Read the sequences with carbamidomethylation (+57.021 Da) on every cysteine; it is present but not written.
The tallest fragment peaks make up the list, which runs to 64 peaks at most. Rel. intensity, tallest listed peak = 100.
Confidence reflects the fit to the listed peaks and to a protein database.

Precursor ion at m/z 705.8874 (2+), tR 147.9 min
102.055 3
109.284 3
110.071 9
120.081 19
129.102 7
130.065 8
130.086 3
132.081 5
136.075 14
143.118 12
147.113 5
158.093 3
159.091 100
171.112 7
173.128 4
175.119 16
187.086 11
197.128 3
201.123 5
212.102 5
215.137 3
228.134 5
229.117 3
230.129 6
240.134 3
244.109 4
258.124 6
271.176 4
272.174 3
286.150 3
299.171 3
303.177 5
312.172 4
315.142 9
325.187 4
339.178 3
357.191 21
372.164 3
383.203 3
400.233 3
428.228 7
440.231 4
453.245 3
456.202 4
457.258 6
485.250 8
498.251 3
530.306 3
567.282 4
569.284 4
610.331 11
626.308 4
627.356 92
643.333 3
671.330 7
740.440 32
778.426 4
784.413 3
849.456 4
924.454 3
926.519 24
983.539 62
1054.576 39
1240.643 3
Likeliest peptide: GLWAGWIPNIQR
Confidence in the match: 0.99
Could also be: none close
Elemental formula: C67H99N19O15
Monoisotopic mass: 1409.7568 Da
Mass error: +2.4 ppm
Intensity explained: 76%
Bond coverage: 9 of 11
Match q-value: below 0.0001
Neutral mass: 1409.760 Da
Order not fixed by the main ion series: G1-L2, N9-I10
Annotated peaks: 143.118 [a2+]; 158.093 [y1-NH3+]; 159.091 [W immonium]; 171.112 [b2+]; 175.119 [y1+]; 212.102 [int PN]; 228.134 [int NI]; 230.129 [int WA-CO]; 244.109 [int GW]; 258.124 [int WA]; 286.150 [y2-NH3+]; 303.177 [y2+]; 315.142 [int WAG]; 325.187 [int IPN]; 339.178 [b3-H2O+]; 357.191 [b3+]; 400.233 [a4+]; 428.228 [b4+]; 453.245 [int PNIQ]; 457.258 [a5+]; 485.250 [b5+]; 530.306 [y4+]; 610.331 [y5-NH3+]; 627.356 [y5+]; 643.333 [a6+]; 671.330 [b6+]; 740.440 [y6+]; 784.413 [b7+]; 926.519 [y7+]; 983.539 [y8+]; 1054.576 [y9+]

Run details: Sample source (organism): Mus musculus. Sample details: genotype: wild type. The proteins underwent trypsin digestion. The measurements used Q Exactive Plus as the mass spectrometer and HCD for fragmentation.